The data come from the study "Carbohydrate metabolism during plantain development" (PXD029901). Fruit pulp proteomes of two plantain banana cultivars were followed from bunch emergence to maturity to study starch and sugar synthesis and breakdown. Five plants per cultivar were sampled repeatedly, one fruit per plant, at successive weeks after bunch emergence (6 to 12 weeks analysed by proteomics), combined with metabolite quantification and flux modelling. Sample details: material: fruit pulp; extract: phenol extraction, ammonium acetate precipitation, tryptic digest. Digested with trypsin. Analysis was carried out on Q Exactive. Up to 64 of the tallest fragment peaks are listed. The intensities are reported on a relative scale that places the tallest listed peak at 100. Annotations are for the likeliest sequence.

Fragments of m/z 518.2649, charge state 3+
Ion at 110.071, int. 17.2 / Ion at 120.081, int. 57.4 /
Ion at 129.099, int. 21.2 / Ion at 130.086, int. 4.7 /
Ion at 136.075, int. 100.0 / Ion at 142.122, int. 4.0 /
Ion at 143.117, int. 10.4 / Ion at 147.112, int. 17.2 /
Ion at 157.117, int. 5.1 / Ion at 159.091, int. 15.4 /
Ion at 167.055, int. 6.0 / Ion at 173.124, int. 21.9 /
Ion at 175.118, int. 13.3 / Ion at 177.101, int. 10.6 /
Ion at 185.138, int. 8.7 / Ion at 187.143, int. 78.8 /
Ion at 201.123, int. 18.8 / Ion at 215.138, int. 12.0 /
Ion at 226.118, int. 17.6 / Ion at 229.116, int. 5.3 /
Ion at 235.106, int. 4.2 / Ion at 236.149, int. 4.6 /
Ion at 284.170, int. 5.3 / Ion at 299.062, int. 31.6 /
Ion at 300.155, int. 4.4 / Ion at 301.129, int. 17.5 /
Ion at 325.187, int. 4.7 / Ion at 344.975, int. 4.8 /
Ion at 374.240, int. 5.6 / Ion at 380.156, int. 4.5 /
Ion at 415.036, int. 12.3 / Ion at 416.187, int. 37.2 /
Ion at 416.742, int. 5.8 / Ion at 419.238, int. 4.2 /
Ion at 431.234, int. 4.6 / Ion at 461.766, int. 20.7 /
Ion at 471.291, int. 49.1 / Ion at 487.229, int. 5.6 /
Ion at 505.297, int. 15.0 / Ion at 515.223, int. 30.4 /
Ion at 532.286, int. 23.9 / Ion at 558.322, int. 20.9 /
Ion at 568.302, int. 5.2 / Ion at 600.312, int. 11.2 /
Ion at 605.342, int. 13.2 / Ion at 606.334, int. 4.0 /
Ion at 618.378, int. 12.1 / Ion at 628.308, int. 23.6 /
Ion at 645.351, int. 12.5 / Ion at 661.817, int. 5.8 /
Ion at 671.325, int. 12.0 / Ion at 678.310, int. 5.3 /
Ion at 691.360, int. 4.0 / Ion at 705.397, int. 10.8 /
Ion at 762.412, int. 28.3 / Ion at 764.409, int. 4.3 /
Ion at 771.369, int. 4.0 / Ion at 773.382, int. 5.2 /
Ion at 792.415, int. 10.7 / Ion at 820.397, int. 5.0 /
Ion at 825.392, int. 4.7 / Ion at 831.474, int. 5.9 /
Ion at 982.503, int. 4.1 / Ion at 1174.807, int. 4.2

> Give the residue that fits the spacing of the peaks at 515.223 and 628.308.
Observed 113.085, residue mass 113.084, matched to leucine or isoleucine (L/I).

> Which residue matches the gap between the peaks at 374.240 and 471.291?
The difference is 97.051, which corresponds to proline (P), residue mass 97.053.

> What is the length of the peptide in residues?
It contains 13 residues.

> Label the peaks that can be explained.
y1 at 147.112; y3 at 374.240; y4 at 471.291; y4^2 at 236.149; y5 at 558.322; y6 at 705.397; y7 at 762.412; b2 at 301.129; b4 at 515.223; b5 at 628.308; y1-NH3 at 130.086; a4 at 487.229; a5 at 600.312; int(PQ) at 226.118; int(FS) at 235.106; int(PQV) at 325.187; imm H at 110.071; imm F at 120.081; imm Y at 136.075

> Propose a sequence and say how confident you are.
YHDVIYGFSPQVK, very high

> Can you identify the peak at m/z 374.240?
The annotation at m/z 374.240 is y3, which stands for the last 3 residues (QVK), charge 1+.

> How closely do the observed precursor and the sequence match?
The calculated m/z is 518.2647, so the error is +0.4 ppm.

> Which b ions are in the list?
b2, b4 and b5.